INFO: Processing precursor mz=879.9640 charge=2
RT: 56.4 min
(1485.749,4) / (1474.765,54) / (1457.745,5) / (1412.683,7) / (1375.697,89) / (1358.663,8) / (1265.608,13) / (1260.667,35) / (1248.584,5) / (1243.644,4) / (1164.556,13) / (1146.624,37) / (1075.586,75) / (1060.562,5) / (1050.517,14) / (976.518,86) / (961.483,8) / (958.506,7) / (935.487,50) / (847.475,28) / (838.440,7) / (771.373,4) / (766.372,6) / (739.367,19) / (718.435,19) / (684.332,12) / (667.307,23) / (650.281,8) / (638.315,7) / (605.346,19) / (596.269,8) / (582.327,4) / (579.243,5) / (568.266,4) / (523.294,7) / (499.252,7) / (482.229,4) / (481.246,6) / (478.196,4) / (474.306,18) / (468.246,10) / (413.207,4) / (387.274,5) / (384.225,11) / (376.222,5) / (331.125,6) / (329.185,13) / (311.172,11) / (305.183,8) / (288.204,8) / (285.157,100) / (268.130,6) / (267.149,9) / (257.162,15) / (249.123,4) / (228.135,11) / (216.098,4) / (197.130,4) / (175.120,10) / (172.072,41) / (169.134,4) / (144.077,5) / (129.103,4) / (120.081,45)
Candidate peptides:
1) NGLVDNAVEELMSVLR (confidence 99%)
Formula: C74H127N21O26S; Calculated mass: 1757.8982 Da; Mass error: +8.7 ppm; Cleavages seen: 14 of 15; From protein: Adenylate kinase (adkA, Q6LYG0); Species: Methanococcus maripaludis; Residues whose order the peaks leave open: N1-G2
What each peak is: 144.077 a2 | 172.072 b2 | 175.120 y1 | 257.162 a3 | 267.149 b3-H2O | 268.130 b3-NH3 | 285.157 b3 | 288.204 y2 | 384.225 b4 | 387.274 y3 | 474.306 y4 | 481.246 b5-H2O | 482.229 b5-NH3 | 499.252 b5 | 596.269 b6-NH3 | 605.346 y5 | 667.307 b7-NH3 | 684.332 b7 | 718.435 y6 | 766.372 b8-NH3 | 847.475 y7 | 958.506 y8-H2O | 976.518 y8 | 1075.586 y9 | 1146.624 y10 | 1243.644 y11-NH3 | 1260.667 y11 | 1358.663 y12-NH3 | 1375.697 y12 | 1457.745 y13-NH3 | 1474.765 y13
Looks chimeric with: INTLASMFTVFFTNDPVTDFASAK/3 at m/z 879.77, with 228.135 b2 | 305.183 y3 | 329.185 b3 | 376.222 y4 | 638.315 y6 | 739.367 y7 | 838.440 y8 | 935.487 y9 | 1050.517 y10 | 1164.556 y11 | 1265.608 y12 | 1412.683 y13

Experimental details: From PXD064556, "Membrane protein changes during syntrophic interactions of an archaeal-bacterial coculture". The study covers Nitratidesulfovibrio vulgaris str. Hildenborough and Methanococcus maripaludis S2. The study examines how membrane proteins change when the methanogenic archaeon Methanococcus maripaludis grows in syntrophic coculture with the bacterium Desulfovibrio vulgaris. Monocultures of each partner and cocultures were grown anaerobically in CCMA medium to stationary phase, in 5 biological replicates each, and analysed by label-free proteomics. Recorded for this sample: material: whole cells; medium: CCMA medium, anaerobic, 37 °C; time: stationary phase. Digested with trypsin. The peptide ions were fragmented by HCD; the mass spectrometer was Orbitrap Exploris 480.